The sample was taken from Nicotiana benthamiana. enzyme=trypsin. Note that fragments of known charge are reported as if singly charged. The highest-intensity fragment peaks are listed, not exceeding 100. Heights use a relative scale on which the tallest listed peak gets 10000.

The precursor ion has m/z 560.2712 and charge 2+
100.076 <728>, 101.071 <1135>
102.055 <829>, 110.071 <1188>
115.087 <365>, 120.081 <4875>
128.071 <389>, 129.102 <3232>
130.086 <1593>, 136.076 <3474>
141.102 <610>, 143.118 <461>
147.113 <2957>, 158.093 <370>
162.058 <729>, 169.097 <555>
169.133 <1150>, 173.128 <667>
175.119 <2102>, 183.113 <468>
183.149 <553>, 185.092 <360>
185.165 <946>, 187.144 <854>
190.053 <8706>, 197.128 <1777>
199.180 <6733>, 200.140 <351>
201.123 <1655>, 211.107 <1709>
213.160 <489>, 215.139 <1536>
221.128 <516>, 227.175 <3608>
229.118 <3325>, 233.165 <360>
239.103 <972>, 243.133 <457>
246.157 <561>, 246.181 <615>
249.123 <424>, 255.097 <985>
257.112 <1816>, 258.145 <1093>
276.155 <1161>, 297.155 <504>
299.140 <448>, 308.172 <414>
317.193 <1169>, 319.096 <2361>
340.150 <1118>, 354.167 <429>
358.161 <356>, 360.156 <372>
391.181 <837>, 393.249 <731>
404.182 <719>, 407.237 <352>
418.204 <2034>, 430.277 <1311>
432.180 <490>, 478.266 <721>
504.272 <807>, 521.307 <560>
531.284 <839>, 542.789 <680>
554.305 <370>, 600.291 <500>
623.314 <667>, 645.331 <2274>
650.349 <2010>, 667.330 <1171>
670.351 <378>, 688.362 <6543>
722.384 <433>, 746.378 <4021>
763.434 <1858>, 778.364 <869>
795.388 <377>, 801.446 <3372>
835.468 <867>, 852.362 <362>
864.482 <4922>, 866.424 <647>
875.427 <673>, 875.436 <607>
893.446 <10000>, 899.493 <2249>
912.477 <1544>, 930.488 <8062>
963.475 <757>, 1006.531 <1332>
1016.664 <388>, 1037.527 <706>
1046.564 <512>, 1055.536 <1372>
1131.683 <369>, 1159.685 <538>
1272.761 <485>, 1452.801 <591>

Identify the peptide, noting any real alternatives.
#1 (ac)-M(ox)EIEELAAR [0.99]

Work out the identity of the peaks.
- y1 +R, 175.119
- y2 +A, 246.157
- y3 +A, 317.193
- y4 +L, 430.277
- y6 +EE, 688.362
- y7 +I, 801.446
- y8 +E, 930.488
- b1 +(ac)-M(ox), 190.053
- b2 +E, 319.096
- b3 +I, 432.180
- y1-NH3, 158.093
- y6-H2O, 670.351
- y8-H2O, 912.477
- b2-CH4SO, 255.097
- a1, 162.058
- a3, 404.182
- E immonium, 102.055

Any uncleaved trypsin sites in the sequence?
No missed cleavages.

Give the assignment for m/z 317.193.
The peak at m/z 317.193 is assigned to y3, which represents the last 3 residues (AAR), charge 1+.